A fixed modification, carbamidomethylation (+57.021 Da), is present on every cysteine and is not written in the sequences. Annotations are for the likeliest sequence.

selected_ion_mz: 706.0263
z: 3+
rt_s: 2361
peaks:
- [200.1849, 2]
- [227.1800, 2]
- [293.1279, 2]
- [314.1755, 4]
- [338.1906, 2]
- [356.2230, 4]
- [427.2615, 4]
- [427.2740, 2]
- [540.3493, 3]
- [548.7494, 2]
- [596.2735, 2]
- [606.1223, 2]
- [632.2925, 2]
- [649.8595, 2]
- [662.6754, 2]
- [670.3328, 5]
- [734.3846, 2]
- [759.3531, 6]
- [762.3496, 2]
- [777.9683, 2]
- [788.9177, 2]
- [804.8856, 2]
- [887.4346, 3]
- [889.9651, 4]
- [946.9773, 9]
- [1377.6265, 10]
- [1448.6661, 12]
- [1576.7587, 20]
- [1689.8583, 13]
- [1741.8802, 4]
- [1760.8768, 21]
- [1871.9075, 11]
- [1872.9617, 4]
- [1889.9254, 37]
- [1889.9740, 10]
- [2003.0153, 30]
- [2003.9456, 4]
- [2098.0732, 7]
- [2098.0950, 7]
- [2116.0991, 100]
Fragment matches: 338.1906 [y2], 596.2735 [y4], 887.4346 [y6], 632.2925 [y9^2+], 1377.6265 [y10], 1448.6661 [y11], 1576.7587 [y12], 1689.8583 [y13], 1760.8768 [y14], 1889.9254 [y15], 2003.0153 [y16], 227.1800 [b2], 356.2230 [b3], 427.2615 [b4], 540.3493 [b5], 889.9651 [b15^2+], 1871.9075 [y15-18], 2116.0991 [precursor], 314.1755 [int LEA], 427.2740 [int IKAN]
What it could be: {"ILEAIKANFNDKYEEYR": "firm, 99%"}
Molecular formula: C96H146N24O30; Bond coverage: 11 of 16; Precursor neutral mass: 2115.057 Da; Residues whose order the peaks leave open: F9-D11, K12-Y13, Y16-R17

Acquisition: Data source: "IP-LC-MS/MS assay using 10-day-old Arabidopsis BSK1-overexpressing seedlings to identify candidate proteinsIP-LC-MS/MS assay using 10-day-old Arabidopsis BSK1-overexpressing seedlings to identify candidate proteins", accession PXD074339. Sample from Arabidopsis thaliana. Recorded for this sample: material: seedlings; time: 10 days; extract: anti-GFP immunoprecipitation. Proteins were cut into peptides with trypsin. Data were collected with CID fragmentation on timsTOF Pro.